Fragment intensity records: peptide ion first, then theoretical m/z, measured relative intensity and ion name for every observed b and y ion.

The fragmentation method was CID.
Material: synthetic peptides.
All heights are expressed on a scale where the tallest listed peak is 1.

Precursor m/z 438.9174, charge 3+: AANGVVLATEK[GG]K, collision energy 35
<pre>
143.081/0.080 (b2)
147.113/0.010 (y1)
195.129/0.010 (y2^2)
257.124/0.020 (b3)
310.174/0.070 (y4^2)
314.146/0.010 (b4)
345.693/0.060 (y5^2)
389.251/0.050 (y2)
402.235/0.060 (y6^2)
413.214/0.030 (b5)
451.769/0.050 (y7^2)
501.303/0.030 (y8^2)
512.283/0.060 (b6)
518.293/0.060 (y3)
529.814/0.100 (y9^2)
584.820/0.020 (b11^2)
586.835/1.000 (y10^2)
619.341/0.140 (y4)
622.354/0.080 (y11^2)
625.367/0.060 (b7)
690.378/0.090 (y5)
696.404/0.020 (b8)
803.462/0.020 (y6)
902.531/0.030 (y7)
</pre>

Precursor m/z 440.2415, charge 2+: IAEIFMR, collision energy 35
<pre>
175.119/0.050 (y1)
185.128/0.350 (b2)
306.159/0.080 (y2)
314.171/0.180 (b3)
348.181/0.030 (y5^2)
383.699/0.010 (y6^2)
427.255/0.170 (b4)
453.228/0.360 (y3)
566.312/0.320 (y4)
574.324/0.040 (b5)
695.354/1.000 (y5)
705.364/0.030 (b6)
766.392/0.200 (y6)
</pre>

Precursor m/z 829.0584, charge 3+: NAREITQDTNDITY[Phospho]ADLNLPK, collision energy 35
<pre>
244.166/0.100 (y2)
292.661/0.010 (b5^2)
342.188/0.040 (b3)
343.185/0.030 (b6^2)
350.205/0.010 (y6^2)
357.250/0.100 (y3)
385.724/0.020 (y7^2)
407.214/0.020 (b7^2)
464.728/0.030 (b8^2)
471.231/0.200 (b4)
507.239/0.020 (y8^2)
515.252/0.120 (b9^2)
557.763/0.340 (y9^2)
572.273/0.090 (b10^2)
584.315/0.470 (b5)
614.305/0.360 (y10^2)
629.787/0.410 (b11^2)
671.818/0.080 (y11^2)
685.363/0.180 (b6)
686.329/0.290 (b12^2)
699.404/0.300 (y6)
728.840/0.330 (y12^2)
736.852/0.410 (b13^2)
770.441/0.630 (y7)
779.363/0.430 (y13^2)
813.421/0.280 (b7)
836.877/0.050 (y14^2)
858.367/0.160 (b14^2)
893.886/0.110 (b15^2)
900.906/0.050 (y15^2)
928.448/0.170 (b8)
951.430/0.220 (y16^2)
1007.941/0.150 (b17^2)
1013.470/0.460 (y8)
1029.496/0.170 (b9)
1064.963/0.090 (b18^2)
1072.493/0.030 (y18^2)
1114.518/1.000 (y9)
1121.505/0.730 (b19^2)
1143.539/0.120 (b10)
1150.544/0.030 (y19^2)
1170.031/0.080 (b20^2)
1186.062/0.020 (y20^2)
1227.602/0.120 (y10)
1258.566/0.170 (b11)
1342.629/0.060 (y11)
1371.650/0.130 (b12)
1456.672/0.010 (y12)
1472.698/0.010 (b13)
</pre>

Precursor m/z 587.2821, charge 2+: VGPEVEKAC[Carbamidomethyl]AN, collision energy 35
<pre>
204.098/0.020 (y2)
254.150/0.020 (b3)
364.129/0.020 (y3)
370.203/0.010 (b7^2)
383.193/0.100 (b4)
435.166/0.040 (y4)
460.711/0.020 (y8^2)
482.261/0.100 (b5)
485.737/0.050 (b9^2)
509.237/1.000 (y9^2)
521.255/0.140 (b10^2)
537.748/0.120 (y10^2)
563.261/0.130 (y5)
611.304/0.070 (b6)
692.303/0.240 (y6)
739.398/0.050 (b7)
791.372/0.130 (y7)
810.436/0.060 (b8)
920.414/0.020 (y8)
970.466/0.090 (b9)
1017.467/0.010 (y9)
1041.503/0.090 (b10)
</pre>